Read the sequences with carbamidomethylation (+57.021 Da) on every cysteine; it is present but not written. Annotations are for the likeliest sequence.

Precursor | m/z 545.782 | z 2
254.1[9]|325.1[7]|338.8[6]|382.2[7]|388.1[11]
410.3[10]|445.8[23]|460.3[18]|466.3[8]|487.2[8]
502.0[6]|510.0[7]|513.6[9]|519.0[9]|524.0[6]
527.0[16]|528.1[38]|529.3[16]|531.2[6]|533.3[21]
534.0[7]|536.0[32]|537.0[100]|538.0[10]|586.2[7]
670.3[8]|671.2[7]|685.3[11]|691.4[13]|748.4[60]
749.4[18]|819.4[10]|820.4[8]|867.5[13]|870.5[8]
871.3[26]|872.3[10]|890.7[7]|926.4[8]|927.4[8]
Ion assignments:
  254.1 b3-H2O
  325.1 b4-H2O
  382.2 b5-H2O
  388.1 y3
  410.3 y8^2
  445.8 y9^2
  487.2 y4
  537.0 precursor-H2O^2
  586.2 b7-H2O
  685.3 b8-H2O
  691.4 y6
  748.4 y7
  749.4 y7+i
  819.4 y8
  926.4 b10-H2O
Sequence: EAAAGGM(ox)VQLK (99%)
Elemental formula: C45H79N13O16S | Explained intensity: 49% | Backbone bonds with an ion: 6 of 10 | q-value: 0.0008 | Protein match: phosphoserine transaminase (KP509_36G002500, A0A8T2Q984) | Residues: 389-399 | Taxon: Ceratopteris richardii

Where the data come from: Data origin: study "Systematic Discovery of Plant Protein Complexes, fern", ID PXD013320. The sample analysed here came from Ceratopteris richardii. Native protein complexes of fern (Ceratopteris richardii) frond extract were separated by size exclusion chromatography to profile co-fractionating proteins. Runs are consecutive fractions of a single separation, with no treatment comparison. Conditions of this sample: run type: fraction series; material: frond extract; extract: native extract, size exclusion chromatography. Proteolytic enzyme: trypsin. Spectra were acquired on Orbitrap Fusion. Expect fragment mass errors of up to 0.5 m/z.